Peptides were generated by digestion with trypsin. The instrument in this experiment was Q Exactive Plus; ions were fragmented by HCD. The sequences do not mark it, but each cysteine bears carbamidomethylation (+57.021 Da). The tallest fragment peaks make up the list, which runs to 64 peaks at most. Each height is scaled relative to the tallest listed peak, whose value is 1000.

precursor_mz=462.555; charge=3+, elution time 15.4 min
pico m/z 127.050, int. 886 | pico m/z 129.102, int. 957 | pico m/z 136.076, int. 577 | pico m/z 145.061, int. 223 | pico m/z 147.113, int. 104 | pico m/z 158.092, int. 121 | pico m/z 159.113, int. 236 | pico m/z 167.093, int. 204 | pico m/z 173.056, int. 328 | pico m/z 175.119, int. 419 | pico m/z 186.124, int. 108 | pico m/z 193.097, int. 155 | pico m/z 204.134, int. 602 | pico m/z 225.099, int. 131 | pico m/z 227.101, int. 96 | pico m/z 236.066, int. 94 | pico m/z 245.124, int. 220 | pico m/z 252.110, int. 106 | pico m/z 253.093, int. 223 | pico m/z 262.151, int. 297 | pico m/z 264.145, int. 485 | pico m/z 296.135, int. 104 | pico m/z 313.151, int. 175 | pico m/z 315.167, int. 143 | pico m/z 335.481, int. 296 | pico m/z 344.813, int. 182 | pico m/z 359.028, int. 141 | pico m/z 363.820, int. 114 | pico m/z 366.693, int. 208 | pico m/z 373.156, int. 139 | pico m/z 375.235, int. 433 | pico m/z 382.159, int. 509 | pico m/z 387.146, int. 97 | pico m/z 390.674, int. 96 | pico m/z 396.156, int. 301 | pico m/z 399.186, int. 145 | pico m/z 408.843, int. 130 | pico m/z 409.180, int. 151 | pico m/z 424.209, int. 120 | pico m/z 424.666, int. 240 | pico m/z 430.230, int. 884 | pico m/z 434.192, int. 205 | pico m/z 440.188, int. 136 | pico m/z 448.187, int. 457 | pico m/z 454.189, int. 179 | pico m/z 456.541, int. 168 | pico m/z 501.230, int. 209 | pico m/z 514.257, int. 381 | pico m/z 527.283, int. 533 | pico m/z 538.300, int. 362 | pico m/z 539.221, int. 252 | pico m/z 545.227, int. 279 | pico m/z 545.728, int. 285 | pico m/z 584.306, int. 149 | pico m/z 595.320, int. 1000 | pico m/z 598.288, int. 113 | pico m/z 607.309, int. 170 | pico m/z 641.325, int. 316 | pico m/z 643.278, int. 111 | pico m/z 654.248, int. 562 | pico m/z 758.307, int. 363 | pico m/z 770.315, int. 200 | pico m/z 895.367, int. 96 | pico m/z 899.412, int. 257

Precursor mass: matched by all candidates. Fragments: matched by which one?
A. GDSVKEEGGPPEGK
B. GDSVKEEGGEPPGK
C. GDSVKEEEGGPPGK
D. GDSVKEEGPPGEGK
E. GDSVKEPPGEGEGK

A = GDSVKEEGGPPEGK. Number of matched b and y ions: 12 for A, 10 for B, 7 for C, 9 for D and 7 for E.

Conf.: good, 90%
Annotation:
y1-H2O: 129.102
a2: 145.061
y1: 147.113
y3++: 167.093
b2: 173.056
y2-H2O: 186.124
y2: 204.134
y5++: 264.145
y3-H2O: 315.167
y4: 430.230
y10++: 514.257
y5: 527.283
y6: 584.306
b6-H2O: 598.288
y12++: 607.309
y7: 641.325
y9: 899.412